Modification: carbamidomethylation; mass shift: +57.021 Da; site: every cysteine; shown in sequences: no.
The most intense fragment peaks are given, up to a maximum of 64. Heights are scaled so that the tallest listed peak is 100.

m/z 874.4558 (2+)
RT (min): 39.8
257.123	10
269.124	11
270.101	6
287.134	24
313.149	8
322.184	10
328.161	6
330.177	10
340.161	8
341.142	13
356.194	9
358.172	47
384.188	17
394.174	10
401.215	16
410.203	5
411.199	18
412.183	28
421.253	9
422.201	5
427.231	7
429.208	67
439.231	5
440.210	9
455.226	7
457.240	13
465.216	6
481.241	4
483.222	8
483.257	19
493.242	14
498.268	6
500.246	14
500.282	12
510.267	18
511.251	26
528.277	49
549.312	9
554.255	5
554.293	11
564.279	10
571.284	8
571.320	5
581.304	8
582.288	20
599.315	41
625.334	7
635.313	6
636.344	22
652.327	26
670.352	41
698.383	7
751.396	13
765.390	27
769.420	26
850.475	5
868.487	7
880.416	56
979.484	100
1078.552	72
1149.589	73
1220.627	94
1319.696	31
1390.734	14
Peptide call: ATNAAVAAVVDESQVFR - very strong, 99%
Elemental formula: C75H122N22O26
Precursor mass error: +4.0 ppm
Matched intensity: 80%
Backbone bonds with an ion: 13 of 16
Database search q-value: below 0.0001
From protein: Glucose-6-phosphate 1-dehydrogenase (zwf, A0A0H3C940)
Measured neutral mass: 1746.897 Da
Order taken from the database: A1-N3, F16-R17
Labelled peaks:
| m/z | ion |
|---|---|
| 979.48 | y8+ |
| 1220.63 | y11+ |
| 1149.59 | y10+ |
| 1078.55 | y9+ |
| 429.21 | b5+ |
| 880.42 | y7+ |
| 528.28 | b6+ |
| 358.17 | b4+ |
| 670.35 | b8+ |
| 599.32 | b7+ |
| 1319.70 | y12+ |
| 412.18 | b5-NH3+ |
| 765.39 | y6+ |
| 769.42 | b9+ |
| 511.25 | b6-NH3+ |
| 287.13 | b3+ |
| 636.34 | y5+ |
| 582.29 | b7-NH3+ |
| 510.27 | b6-H2O+ |
| 411.20 | b5-H2O+ |
| 401.22 | a5+ |
| 1390.73 | y13+ |
| 341.14 | b4-NH3+ |
| 500.28 | a6+ |
| 269.12 | b3-H2O+ |
| 257.12 | internal NAA |
| 330.18 | a4+ |
| 322.18 | y2+ |
| 421.25 | y3+ |
| 549.31 | y4+ |
| 356.19 | internal NAAV |
| 581.30 | b7-H2O+ |
| 340.16 | b4-H2O+ |
| 868.49 | b10+ |
| 571.32 | a7+ |
| 850.48 | b10-H2O+ |
| 481.24 | y8-H2O++ |

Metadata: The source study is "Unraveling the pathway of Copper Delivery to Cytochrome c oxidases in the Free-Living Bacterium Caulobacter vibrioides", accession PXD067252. Species sampled: Caulobacter vibrioides NA1000. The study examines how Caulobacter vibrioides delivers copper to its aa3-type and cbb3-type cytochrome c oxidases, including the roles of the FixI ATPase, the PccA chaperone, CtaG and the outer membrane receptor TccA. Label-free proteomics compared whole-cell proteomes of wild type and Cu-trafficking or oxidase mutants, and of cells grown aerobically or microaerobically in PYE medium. Conditions of this sample: strain: NA1000; material: whole cells. The proteins underwent trypsin digestion. Data acquired on timsTOF Pro.